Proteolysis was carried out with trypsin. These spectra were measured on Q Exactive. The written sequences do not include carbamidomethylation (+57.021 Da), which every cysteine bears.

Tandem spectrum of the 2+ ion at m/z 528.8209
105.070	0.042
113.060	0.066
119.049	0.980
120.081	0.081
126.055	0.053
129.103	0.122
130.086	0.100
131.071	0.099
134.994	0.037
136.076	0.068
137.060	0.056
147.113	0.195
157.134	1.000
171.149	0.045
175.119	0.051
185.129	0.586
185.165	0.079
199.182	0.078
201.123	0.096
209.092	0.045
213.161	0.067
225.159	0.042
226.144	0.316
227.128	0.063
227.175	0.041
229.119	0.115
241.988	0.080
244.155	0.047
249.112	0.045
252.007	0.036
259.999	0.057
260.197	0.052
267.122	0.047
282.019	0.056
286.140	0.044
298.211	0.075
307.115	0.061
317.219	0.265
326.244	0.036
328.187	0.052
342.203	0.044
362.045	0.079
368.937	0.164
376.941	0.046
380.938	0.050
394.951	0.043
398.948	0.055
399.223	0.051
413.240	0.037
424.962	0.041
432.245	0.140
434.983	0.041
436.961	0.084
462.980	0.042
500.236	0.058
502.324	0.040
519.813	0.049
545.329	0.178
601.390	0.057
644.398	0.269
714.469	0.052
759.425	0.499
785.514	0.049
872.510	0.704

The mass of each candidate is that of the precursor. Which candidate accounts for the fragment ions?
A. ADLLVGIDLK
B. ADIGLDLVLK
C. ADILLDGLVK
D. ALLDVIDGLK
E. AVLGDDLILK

ALLDVIDGLK, choice D.

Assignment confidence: very high, 99%
Fragment ions: 129.10 y1-18, 130.09 y1-17, 147.11 y1, 157.13 a2, 185.13 b2, 185.17 int VI-28, 199.18 int LL-28, 201.12 int LD-28, 213.16 int VI, 227.18 int LL, 229.12 int LD, 260.20 y2, 286.14 int IDG, 298.21 b3, 317.22 y3, 328.19 int LDV, 342.20 int LLD, 399.22 int IDGL, 413.24 b4, 432.25 y4, 519.81 prec-18^2+, 545.33 y5, 644.40 y6, 759.43 y7, 872.51 y8